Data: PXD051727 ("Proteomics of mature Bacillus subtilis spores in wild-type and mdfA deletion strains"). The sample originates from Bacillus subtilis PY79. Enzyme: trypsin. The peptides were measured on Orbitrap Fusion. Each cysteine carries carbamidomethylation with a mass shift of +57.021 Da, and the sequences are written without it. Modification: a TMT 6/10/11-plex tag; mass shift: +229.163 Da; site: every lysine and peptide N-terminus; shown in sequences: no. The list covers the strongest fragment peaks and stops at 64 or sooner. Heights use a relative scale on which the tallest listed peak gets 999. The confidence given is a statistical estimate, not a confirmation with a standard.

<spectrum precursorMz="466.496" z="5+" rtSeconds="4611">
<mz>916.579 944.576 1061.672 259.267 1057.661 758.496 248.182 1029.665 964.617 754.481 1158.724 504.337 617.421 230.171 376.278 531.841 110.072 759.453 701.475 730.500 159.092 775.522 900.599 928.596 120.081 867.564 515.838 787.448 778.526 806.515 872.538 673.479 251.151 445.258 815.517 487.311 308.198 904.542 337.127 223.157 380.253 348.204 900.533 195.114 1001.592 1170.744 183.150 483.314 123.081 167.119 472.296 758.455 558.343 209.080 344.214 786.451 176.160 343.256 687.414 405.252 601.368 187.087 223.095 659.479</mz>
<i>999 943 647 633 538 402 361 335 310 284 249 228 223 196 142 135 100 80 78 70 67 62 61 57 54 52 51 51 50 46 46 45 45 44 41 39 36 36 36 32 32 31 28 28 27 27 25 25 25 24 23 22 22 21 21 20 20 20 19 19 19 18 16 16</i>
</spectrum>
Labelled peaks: y1 = 376.28, y2 = 504.34, y3 = 617.42, y4 = 754.48, y5 = 867.56, y6 = 964.62, y7 = 1061.67, y8 = 1158.72, b1 = 344.21, b2 = 701.48, b3 = 758.50, b4 = 944.58, b5 = 1057.66, b6 = 1170.74, y2-NH3 = 487.31, a2 = 673.48, a3 = 730.50, a4 = 916.58, a5 = 1029.67, int. PP-CO = 167.12, int. PP = 195.11, int. LH-CO = 223.16, int. LH = 251.15, int. IPP = 308.20, int. PLH = 348.20, int. IPPP = 405.25, int. PPLH = 445.26, int. PPLHL = 558.34, int. KGW = 601.37, Imm-H = 110.07, Imm-W = 159.09, whole tag = 230.17
Match: NKGWLIPPPLHLQK, probability 0.99
Modified residues: only the fixed ones; Monoisotopic mass: 2327.4450 Da; Share of listed intensity explained: 74%; Bonds covered: 13 of 13; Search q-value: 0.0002; From protein: Uncharacterized protein YvdQ (yvdQ, O06998); Position in protein: 153-166; Taxon: Bacillus subtilis; Order not shown by the fragments: none